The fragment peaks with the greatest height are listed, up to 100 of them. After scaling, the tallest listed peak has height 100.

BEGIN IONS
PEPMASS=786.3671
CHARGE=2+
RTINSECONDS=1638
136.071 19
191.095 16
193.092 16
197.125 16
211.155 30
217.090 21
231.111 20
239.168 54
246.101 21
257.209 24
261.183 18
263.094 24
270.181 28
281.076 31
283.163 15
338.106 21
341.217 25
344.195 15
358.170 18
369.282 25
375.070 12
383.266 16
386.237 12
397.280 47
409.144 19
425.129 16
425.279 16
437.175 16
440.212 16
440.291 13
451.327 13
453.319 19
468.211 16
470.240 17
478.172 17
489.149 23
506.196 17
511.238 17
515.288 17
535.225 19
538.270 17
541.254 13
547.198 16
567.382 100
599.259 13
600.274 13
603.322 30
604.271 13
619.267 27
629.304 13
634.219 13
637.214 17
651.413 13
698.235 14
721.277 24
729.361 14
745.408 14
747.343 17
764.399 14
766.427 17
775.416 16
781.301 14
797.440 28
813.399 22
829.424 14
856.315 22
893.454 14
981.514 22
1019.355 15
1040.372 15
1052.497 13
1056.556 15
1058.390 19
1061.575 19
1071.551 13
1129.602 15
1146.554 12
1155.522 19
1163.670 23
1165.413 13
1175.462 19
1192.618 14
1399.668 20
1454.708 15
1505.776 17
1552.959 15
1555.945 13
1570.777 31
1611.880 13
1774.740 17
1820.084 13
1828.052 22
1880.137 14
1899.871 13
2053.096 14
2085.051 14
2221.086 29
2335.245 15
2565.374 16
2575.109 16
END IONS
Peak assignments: [(281.076, "y2"), (338.106, "y3"), (369.282, "a4"), (397.280, "b4"), (425.129, "y4"), (478.172, "y5-H2O"), (698.235, "y7"), (856.315, "y9"), (1019.355, "y10"), (1058.390, "y11-H2O"), (1129.602, "b12-H2O"), (1175.462, "y12")]
Putative peptide: AVLLVGYGTDSASGM[Oxidation]D [good]
Modifications: oxidation on M15
Formula: C66H106N16O26S
Observed mass: 1570.720 Da

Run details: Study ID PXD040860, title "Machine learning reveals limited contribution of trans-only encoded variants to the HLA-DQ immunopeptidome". Species of origin: Homo sapiens. Conditions of this sample: run type: fraction series; strain: IHW09043; material: HLA-homozygous B lymphoblastoid cells; medium: RPMI with 15% fetal bovine serum and sodium pyruvate; extract: HLA-DQ-bound peptides (SPVL3 antibody affinity eluate); fraction: RP-HPLC fraction 23. Protease: none. Data acquired on TripleTOF 5600.